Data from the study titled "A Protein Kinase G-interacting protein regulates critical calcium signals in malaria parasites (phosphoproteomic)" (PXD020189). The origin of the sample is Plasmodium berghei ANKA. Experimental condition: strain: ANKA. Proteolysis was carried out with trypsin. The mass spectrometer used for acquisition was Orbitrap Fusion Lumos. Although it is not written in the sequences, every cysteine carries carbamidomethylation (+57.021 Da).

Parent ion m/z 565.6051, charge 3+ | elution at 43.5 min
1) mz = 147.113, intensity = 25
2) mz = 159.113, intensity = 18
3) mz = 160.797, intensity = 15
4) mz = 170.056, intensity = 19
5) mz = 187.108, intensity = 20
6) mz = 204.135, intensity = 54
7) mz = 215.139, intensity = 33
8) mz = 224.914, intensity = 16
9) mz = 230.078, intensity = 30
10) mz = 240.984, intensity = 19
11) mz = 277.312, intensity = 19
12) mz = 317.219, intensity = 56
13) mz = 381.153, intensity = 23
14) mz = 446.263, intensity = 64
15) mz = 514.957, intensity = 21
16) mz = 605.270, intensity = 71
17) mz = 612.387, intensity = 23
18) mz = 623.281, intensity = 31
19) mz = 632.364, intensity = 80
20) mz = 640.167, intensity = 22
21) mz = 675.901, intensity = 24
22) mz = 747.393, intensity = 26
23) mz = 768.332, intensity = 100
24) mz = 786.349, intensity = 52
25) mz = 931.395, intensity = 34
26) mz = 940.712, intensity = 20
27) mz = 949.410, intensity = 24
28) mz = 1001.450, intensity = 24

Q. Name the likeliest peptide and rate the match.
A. {"ELNHEYYNSVEIGK": "99%"}

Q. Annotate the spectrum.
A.
m/z 147.113: y1
m/z 159.113: y3^2
m/z 187.108: y2-NH3
m/z 204.135: y2
m/z 215.139: a2
m/z 317.219: y3
m/z 381.153: NHE internal
m/z 446.263: y4
m/z 605.270: b5-H2O
m/z 623.281: b5
m/z 632.364: y6
m/z 768.332: b6-H2O
m/z 786.349: b6
m/z 931.395: b7-H2O
m/z 949.410: b7

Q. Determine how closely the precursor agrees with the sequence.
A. Against the calculated m/z of 565.6055, the error is -0.8 ppm.

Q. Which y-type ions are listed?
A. y1, y2, y3, y4 and y6.

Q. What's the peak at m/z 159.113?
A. The identity of the m/z 159.113 peak is y3^2: the last 3 residues (IGK), charge 2+.

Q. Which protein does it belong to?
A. Cilia- and flagella-associated protein 61 N-terminal domain-containing protein (PBANKA_1450400, A0A509ASL6), residues 1521 to 1534.